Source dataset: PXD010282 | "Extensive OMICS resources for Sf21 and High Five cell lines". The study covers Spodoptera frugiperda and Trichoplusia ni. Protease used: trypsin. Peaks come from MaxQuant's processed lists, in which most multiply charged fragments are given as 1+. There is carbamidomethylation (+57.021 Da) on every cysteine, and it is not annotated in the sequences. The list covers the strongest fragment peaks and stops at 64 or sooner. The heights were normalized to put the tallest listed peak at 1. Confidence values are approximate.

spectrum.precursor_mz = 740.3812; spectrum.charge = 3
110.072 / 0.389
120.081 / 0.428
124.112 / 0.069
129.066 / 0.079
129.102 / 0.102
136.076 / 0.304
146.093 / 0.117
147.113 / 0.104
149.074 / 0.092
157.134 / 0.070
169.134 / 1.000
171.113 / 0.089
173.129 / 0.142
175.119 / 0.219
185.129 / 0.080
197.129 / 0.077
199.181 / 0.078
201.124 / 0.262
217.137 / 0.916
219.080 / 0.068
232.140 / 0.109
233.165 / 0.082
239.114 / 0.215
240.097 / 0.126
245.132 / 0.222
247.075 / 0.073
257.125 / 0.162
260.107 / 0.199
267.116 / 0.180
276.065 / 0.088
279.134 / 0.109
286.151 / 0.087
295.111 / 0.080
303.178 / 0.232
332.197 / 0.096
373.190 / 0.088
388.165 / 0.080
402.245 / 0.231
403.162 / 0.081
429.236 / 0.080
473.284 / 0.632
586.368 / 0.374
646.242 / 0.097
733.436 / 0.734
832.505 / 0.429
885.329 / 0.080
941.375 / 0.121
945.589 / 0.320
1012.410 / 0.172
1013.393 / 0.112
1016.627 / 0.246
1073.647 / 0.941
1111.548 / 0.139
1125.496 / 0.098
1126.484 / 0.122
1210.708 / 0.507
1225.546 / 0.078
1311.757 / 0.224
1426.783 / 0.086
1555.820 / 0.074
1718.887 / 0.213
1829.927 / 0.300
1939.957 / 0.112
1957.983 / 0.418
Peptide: IMQQYEDTHGALVFIAVAGR 99%
Modified residues: none
Elemental formula: C99H155N27O29S
Monoisotopic mass: 2218.1205 Da
Error: +0.6 ppm
Neutral mass: 2218.122 Da
Residues whose order the peaks leave open: I1-M2
What each peak is:
y11 1073.647
a2 217.137
y7 733.436
y5 473.284
y12 1210.708
y8 832.505
imm(F) 120.081
y18-NH3 1957.983
imm(H) 110.072
y6 586.368
y9 945.589
imm(Y) 136.076
y17-NH3 1829.927
y10 1016.627
y3 303.178
y4 402.245
y13 1311.757
b2 245.132
y1 175.119
internal TH 239.114
y16 1718.887
internal MQ 260.107
internal QQ 257.125
y2 232.140
internal FIA 332.197
internal AV 171.113
b3 373.190
y3-NH3 286.151
y14 1426.783
internal MQQ 388.165
internal AL 185.129
internal GA 129.066
y15 1555.820
internal AL-CO 157.134